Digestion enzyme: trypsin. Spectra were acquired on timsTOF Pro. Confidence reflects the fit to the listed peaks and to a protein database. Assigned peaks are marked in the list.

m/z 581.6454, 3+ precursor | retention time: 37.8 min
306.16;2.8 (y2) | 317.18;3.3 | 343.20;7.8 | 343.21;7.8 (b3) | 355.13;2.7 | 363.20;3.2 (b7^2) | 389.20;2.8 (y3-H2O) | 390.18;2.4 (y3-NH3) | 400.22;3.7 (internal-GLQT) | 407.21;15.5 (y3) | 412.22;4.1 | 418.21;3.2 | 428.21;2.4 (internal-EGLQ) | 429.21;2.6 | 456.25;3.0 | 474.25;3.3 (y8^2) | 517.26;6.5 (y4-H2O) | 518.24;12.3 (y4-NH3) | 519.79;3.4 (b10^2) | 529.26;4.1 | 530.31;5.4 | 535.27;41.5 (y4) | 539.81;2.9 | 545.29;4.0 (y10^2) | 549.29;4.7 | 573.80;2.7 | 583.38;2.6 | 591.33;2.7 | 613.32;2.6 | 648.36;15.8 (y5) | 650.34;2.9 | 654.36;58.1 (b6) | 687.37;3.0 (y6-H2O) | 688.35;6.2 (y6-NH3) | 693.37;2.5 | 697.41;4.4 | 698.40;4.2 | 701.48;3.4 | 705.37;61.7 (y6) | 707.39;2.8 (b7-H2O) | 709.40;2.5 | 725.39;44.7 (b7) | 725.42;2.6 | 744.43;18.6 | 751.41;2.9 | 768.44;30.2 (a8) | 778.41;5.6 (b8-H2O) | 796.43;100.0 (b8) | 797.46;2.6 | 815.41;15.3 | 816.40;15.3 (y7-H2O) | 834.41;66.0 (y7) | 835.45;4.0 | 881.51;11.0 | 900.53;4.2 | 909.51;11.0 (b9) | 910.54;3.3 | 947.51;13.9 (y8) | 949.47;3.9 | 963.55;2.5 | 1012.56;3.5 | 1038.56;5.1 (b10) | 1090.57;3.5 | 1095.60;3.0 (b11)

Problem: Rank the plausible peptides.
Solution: SVRPVDAALEGLQTMR (99%)

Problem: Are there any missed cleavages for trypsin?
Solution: No site was missed.

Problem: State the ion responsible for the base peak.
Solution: Ion: b8. m/z: 796.43. Corresponds to the first 8 residues (SVRPVDAA), charge 1+.